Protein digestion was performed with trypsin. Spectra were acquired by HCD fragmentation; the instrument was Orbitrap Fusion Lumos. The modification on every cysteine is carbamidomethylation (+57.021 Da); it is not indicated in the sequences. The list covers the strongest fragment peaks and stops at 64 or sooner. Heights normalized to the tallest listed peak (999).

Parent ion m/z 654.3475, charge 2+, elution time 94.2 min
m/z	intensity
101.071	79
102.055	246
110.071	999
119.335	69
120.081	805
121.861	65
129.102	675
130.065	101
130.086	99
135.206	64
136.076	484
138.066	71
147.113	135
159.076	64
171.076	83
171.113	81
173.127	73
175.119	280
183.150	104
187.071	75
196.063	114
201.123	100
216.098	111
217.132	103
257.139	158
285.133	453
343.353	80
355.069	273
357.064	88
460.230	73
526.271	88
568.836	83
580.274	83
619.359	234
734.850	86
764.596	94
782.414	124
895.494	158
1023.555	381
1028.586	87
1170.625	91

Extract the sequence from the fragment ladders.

The precursor m/z of 654.3475 at charge 2+ translates to a neutral mass of 1306.680 Da.

In the y series, reading runs from the C-terminus and begins at water plus a proton (19.018):
y1 175.119: +156.101 = R
y 619.359: +444.240 = a gap that this step does not resolve
y 782.414: +163.055 = Y
y 895.494: +113.080 = L/I
y 1023.555: +128.061 = Q
y 1170.625: +147.070 = F
Intact peptide (MH+) less the final y ion: 137.06 = H

b ladder (N-terminus first), start = proton (1.007):
b2 285.133: +284.126 = possibly F + H (order not shown)
b4 526.271: +241.138 = possibly L/I + Q (order not shown)

That gives HFQLY[444.240 Da]R; these steps do not settle the rest. Leu and Ile weigh the same, so both are written L.

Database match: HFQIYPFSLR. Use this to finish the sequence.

PFSL weighs 444.237, for the gap of 444.240.
Its calculated mass is 1306.682 Da, and the precursor gives 1306.680.

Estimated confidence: very strong, 99%
Matched peaks: 175.119 = y(1)+ +R; 619.359 = y(5)+; 782.414 = y(6)+ +Y; 895.494 = y(7)+ +I; 1023.555 = y(8)+ +Q; 1170.625 = y(9)+ +F; 285.133 = b(2)+ +HF; 526.271 = b(4)+ +QI; 257.139 = a(2)+; 173.127 = int(SL-CO); 201.123 = int(SL); 101.071 = immonium Q; 110.071 = immonium H; 120.081 = immonium F; 136.076 = immonium Y